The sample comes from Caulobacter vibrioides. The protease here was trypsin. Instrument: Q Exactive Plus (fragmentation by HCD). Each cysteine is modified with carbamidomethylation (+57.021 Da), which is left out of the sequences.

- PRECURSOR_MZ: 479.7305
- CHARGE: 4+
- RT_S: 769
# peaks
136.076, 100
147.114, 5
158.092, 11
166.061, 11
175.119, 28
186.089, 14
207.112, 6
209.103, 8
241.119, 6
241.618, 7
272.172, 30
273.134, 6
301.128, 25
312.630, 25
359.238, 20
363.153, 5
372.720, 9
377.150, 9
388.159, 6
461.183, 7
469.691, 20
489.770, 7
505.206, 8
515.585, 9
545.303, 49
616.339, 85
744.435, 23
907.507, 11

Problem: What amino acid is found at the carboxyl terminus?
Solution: Arginine (R)

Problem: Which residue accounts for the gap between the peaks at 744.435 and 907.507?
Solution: Peak-to-peak difference 163.072; matches tyrosine (Y), residue mass 163.063.

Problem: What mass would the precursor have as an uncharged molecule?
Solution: 1914.893 Da, found by subtracting 1.00728 from the m/z and multiplying the difference by 4.

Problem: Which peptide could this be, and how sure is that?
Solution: YHAHDEANAYKAGEAIR, almost certain, 99%

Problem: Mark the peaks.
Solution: 136.076 imm Y | 616.339 y6 | 545.303 y5 | 175.119 y1 | 301.128 b2 | 312.630 b5^2 | 744.435 y7 | 469.691 b8^2 | 359.238 y3 | 186.089 internal-AN | 158.092 y1-NH3 | 907.507 y8 | 372.720 y7^2 | 515.585 y14^3 | 377.150 b6^2 | 505.206 b9^2 | 209.103 internal-HA | 461.183 b8-NH3^2 | 489.770 y9^2 | 273.134 a2

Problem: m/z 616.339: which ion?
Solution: mz=616.339; ion=y6; description=the last 6 residues (AGEAIR), charge 1+

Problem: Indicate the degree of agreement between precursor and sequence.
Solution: m/z calculated: 479.7316. Resulting error: -2.3 ppm.

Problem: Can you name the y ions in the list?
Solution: y1, y3, y5, y6, y7, y8, y9 and y14.